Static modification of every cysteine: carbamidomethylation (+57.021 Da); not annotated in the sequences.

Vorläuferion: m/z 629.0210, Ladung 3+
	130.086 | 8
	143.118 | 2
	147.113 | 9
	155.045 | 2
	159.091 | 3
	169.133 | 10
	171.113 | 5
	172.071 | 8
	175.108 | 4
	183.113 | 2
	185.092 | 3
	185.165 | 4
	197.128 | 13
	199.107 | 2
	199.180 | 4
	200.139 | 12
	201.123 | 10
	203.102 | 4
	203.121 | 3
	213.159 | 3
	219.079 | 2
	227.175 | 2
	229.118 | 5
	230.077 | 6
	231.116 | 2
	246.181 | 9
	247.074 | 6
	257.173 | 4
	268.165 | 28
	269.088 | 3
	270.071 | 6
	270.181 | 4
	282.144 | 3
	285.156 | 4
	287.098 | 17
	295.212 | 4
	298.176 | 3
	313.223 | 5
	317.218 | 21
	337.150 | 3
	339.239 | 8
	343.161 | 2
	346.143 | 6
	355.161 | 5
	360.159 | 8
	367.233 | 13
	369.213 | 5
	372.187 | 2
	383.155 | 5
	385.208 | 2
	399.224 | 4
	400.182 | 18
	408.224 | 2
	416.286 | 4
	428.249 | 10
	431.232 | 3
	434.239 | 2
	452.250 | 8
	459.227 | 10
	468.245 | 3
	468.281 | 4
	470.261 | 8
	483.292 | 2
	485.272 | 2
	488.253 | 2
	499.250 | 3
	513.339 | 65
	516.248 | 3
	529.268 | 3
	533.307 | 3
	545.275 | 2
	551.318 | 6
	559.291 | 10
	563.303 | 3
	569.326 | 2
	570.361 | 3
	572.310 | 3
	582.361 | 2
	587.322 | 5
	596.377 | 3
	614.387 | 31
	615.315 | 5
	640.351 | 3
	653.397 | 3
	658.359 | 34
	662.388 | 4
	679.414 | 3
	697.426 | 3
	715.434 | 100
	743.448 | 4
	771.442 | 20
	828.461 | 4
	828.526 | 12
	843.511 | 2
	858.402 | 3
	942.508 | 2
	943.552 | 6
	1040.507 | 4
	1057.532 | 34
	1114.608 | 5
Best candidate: AKLDMVLGNDITTPVAVK (99%)
Error: +1.1 ppm
Cleavages seen: 16 of 17
Species: Acetivibrio thermocellus
Observed mass: 1884.041 Da
Interpreted peaks: 147.113 y1, 246.181 y2, 317.218 y3, 416.286 y4, 513.339 y5, 257.173 y5++, 614.387 y6, 715.434 y7, 943.552 y9, 1114.608 y11, 200.139 b2, 313.223 b3, 428.249 b4, 559.291 b5, 658.359 b6, 771.442 b7, 828.461 b8, 942.508 b9, 1057.532 b10, 529.268 b10++, 130.086 y1-NH3, 596.377 y6-H2O, 697.426 y7-H2O, 183.113 b2-NH3, 295.212 b3-H2O, 640.351 b6-H2O, 1040.507 b10-NH3, 743.448 a7, 143.118 int LG-CO, 169.133 int PV-CO, 171.113 int LG, 172.071 int GN, 175.108 int TT-CO, 185.092 int TT-H2O, 185.165 int VL-CO, 197.128 int PV, 199.107 int TP, 201.123 int LD-CO, 203.102 int TT, 203.121 int MV-CO, 213.159 int VL, 219.079 int DM-CO, 229.118 int LD, 230.077 int ND, 231.116 int MV, 247.074 int DM, 268.165 int PVA, 270.181 int VLG, 285.156 int LGN, 287.098 int GND, 298.176 int TPV, 343.161 int NDI, 346.143 int DMV, 360.159 int LDM, 367.233 int PVAV, 369.213 int TPVA, 399.224 int TTPV, 400.182 int LGND, 459.227 int LDMV, 488.253 int KLDM

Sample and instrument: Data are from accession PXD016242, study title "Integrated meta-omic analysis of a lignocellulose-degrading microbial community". Sample conditions: organism: SEM1b microbial consortium (Ruminiclostridium thermocellum, Coprothermobacter proteolyticus, Methanothermobacter thermautotrophicus and others); material: cells from culture; medium: spruce cellulose medium; time: 13 h. The protease here was trypsin. The instrument in this experiment was Q Exactive; ions were fragmented by HCD.